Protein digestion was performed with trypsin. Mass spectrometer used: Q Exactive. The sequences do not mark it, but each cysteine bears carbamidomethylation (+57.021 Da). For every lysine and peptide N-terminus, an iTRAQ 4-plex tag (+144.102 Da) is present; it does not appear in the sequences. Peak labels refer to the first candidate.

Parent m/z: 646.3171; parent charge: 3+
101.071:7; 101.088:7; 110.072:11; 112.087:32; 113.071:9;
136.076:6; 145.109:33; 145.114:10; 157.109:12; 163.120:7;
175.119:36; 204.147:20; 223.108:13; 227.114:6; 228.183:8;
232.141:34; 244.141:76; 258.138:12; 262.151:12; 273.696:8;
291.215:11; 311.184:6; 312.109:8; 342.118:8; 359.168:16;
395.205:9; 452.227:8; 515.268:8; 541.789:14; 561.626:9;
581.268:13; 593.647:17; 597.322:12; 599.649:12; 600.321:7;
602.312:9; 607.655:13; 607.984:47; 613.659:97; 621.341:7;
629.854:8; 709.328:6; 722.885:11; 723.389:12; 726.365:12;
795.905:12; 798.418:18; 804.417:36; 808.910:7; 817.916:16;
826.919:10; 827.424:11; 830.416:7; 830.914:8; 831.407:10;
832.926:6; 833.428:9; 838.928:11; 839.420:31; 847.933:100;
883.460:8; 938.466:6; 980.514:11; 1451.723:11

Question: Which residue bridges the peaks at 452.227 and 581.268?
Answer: The gap is 129.041, which matches glutamate (E), residue mass 129.043.

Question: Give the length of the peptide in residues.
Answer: 13 residues long.

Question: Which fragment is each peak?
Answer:
ion	m/z
y1 +R	175.119
y2 +S(ph)	342.118
b1 +S	232.141
b2 +Y	395.205
b3 +G	452.227
b4 +E	581.268
b5 +Q	709.328
b7 2+ +TK	541.789
b11 2+	798.418
y1-H2O	157.109
y2-H3PO4	244.141
y3-H3PO4	359.168
y4-H3PO4	515.268
y4-H3PO4 2+	258.138
y9-H3PO4 2+	629.854
y11-H3PO4 2+	722.885
y12-H3PO4 2+	804.417
b12-H3PO4 2+	832.926
a1	204.147
prec-H3PO4 3+	613.659
imm. Q	101.071
imm. R-NH3	112.087
imm. Y	136.076
tag ion	145.109
y11-H3PO4 2+ isotope	723.389
b12-H3PO4 2+ isotope	833.428

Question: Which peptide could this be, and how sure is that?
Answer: SYGEQTKIERDS(ph)R
ID confidence: confident, 99%
Close rivals: none in contention

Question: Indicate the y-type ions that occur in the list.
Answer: y1 and y2.